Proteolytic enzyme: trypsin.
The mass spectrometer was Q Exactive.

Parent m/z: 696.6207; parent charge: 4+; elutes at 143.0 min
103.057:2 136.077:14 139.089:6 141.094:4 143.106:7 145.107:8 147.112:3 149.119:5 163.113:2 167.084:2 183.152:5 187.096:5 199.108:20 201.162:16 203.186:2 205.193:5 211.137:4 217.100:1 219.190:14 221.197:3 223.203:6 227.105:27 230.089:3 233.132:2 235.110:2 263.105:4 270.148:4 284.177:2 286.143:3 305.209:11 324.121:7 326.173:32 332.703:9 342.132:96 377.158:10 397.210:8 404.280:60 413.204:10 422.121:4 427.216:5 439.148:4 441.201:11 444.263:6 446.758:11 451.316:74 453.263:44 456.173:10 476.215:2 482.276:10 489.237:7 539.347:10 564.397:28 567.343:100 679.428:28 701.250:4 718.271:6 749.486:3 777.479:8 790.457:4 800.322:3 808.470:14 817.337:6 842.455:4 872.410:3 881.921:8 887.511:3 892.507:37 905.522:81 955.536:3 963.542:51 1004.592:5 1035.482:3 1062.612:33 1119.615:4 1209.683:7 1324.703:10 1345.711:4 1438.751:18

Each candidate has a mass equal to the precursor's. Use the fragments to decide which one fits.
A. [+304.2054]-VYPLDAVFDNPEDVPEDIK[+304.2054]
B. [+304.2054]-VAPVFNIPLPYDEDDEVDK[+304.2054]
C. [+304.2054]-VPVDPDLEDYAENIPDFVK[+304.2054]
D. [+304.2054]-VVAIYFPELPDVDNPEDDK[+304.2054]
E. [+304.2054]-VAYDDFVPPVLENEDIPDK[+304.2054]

A fits best.

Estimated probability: 99%
Ion assignments: 451.316 -> y1 | 564.397 -> y2 | 679.428 -> y3 | 808.470 -> y4 | 905.522 -> y5 | 453.263 -> y5(2+) | 1004.592 -> y6 | 1119.615 -> y7 | 1345.711 -> y9 | 404.280 -> b1 | 567.343 -> b2 | 777.479 -> b4 | 892.507 -> b5 | 963.542 -> b6 | 1062.612 -> b7 | 1209.683 -> b8 | 1324.703 -> b9 | 1438.751 -> b10 | 790.457 -> y4-18 | 887.511 -> y5-18 | 444.263 -> y5-18(2+) | 539.347 -> a2 | 749.486 -> a4 | 397.210 -> PLDA internal | 456.173 -> DNPE internal | 476.215 -> VFDN internal | 136.077 -> immonium Y